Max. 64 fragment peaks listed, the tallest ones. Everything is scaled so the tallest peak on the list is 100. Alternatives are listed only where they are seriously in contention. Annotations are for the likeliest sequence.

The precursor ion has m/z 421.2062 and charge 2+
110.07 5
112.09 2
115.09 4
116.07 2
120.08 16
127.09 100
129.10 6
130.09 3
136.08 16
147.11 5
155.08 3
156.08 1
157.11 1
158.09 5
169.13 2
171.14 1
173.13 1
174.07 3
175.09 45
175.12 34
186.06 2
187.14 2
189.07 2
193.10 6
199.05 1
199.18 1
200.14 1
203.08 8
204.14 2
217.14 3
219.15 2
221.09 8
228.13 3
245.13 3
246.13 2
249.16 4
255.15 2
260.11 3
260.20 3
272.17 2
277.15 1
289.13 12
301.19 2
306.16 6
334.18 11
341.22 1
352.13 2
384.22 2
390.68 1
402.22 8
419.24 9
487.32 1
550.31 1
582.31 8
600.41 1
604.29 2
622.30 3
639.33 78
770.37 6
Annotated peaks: 175.12 y1, 306.16 y2, 419.24 y3, 582.31 y4, 639.33 y5, 770.37 y6, 203.08 b2, 260.11 b3, 157.11 y1-H2O, 158.09 y1-NH3, 289.13 y2-NH3, 402.22 y3-NH3, 622.30 y5-NH3, 175.09 a2, 189.07 int. MG, 193.10 int. GY-CO, 217.14 int. LM-CO, 221.09 int. GY, 245.13 int. LM, 249.16 int. YL-CO, 277.15 int. YL, 334.18 int. GYL, 352.13 int. MGY, 112.09 immonium R-NH3, 136.08 immonium Y
Plausible peptides: {"AMGYLMR": "99%"}
Modifications: none
Formula: C36H60N10O9S2
Mass error: -0.9 ppm
Order not shown by the fragments: none

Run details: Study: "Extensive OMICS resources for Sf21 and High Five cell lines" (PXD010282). Organisms in this study: Spodoptera frugiperda and Trichoplusia ni. Experimental condition: strain: Sf21; material: cells; extract: tryptic peptides, high pH reversed-phase prefractionated; method: MaxQuant Andromeda peak list, HCD FTMS. Peptides were generated by digestion with trypsin. Multiply charged fragments may be listed at their singly charged m/z, since the data were charge-deconvoluted.